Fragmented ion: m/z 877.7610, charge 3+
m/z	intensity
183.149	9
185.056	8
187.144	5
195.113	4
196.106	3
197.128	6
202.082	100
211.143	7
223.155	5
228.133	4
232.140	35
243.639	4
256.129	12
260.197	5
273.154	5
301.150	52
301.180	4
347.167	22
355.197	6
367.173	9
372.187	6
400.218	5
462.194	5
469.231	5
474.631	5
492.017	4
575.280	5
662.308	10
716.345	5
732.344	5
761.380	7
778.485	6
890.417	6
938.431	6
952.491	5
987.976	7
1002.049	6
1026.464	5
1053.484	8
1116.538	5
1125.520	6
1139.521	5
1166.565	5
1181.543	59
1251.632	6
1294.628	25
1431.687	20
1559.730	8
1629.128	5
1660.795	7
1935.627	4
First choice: SNVVAGESGGITQHIGAYEVSLDDGR
Match probability: 99%
Alternatives: -
Calculated monoisotopic mass: 2630.2572 Da
Intensity explained: 74%
Bond coverage: 17 of 25
From protein: Translation initiation factor IF-2 (infB, Q8KFT1)
Location: 436-461
Protein's organism: Chlorobaculum tepidum
Stretches of unproven order: S1-N2, A5-E7, S8-I11, G16-A17, G25-R26
Annotation: 185.06 [b(2)-NH3], 202.08 [b(2)], 228.13 [int VAG], 232.14 [y(2)], 273.15 [a(3)], 301.15 [b(3)], 347.17 [y(3)], 367.17 [int TQH], 372.19 [y(7)-H2O²⁺], 400.22 [b(4)], 462.19 [y(4)], 575.28 [y(5)], 662.31 [y(6)], 716.35 [y(13)²⁺], 761.38 [y(7)], 890.42 [y(8)], 987.98 [y(19)²⁺], 1053.48 [y(9)], 1116.54 [y(22)²⁺], 1181.54 [y(11)], 1294.63 [y(12)], 1431.69 [y(13)], 1559.73 [y(14)], 1660.80 [y(15)]

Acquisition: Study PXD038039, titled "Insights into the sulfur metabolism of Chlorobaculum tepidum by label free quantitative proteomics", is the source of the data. Source organism: Chlorobaculum tepidum TLS. The sample: material: whole cell lysate; time: 20 hours post incubation. Proteolytic enzyme: trypsin. The method of fragmentation was HCD.